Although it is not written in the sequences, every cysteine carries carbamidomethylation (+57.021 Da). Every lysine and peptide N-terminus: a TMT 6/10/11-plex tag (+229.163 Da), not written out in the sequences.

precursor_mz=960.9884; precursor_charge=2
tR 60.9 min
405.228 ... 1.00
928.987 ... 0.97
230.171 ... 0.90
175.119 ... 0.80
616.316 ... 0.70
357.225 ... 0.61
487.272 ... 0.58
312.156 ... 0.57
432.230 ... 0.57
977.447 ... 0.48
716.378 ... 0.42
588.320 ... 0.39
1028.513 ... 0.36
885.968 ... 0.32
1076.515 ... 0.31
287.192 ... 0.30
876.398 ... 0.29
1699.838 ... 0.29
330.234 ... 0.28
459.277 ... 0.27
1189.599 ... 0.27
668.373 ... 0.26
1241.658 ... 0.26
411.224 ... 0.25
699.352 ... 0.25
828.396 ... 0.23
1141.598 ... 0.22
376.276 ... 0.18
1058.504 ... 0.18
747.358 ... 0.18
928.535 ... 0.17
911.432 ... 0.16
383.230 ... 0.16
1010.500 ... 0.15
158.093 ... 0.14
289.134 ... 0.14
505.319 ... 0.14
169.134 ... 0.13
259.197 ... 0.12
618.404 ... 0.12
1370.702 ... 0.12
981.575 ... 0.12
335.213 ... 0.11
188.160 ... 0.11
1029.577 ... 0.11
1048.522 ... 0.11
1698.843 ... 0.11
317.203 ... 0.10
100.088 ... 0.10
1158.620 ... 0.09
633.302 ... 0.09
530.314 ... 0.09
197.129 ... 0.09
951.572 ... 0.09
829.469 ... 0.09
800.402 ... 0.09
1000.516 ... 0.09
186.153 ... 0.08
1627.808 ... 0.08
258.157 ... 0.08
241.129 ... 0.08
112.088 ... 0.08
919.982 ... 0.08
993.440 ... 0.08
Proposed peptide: GAEEM[Oxidation]ETVIPVDVMR
Match confidence: 0.99
PTMs: oxidation on M5
Monoisotopic mass: 1919.9535 Da
Precursor mass error: +4.5 ppm
Backbone bonds with an ion: 10 of 14
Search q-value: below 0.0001
Stretches of unproven order: A2-E3, P10-D12, V13-M14
Peak assignments:
112.09: imm R-17
158.09: y1-17
175.12: y1
230.17: intact tag
259.20: a1
287.19: b1
289.13: y2-17
312.16: int(PVD)
330.23: a2
405.23: y3
411.22: int(PVDV)
459.28: a3
487.27: b3
588.32: a4
616.32: b4
699.35: y6-17
716.38: y6
828.40: b6-64
829.47: y7
928.54: y8
928.99: prec-64^2
993.44: b7
1028.51: b8-64
1029.58: y9
1141.60: y10-17
1158.62: y10
1241.66: y11-64
1370.70: y12-64

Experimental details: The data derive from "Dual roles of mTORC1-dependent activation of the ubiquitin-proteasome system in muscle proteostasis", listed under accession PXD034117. The sample under study is from Mus musculus. Recorded for this sample: material: skeletal muscle. Proteolysis was carried out with trypsin. The instrument in this experiment was Q Exactive HF.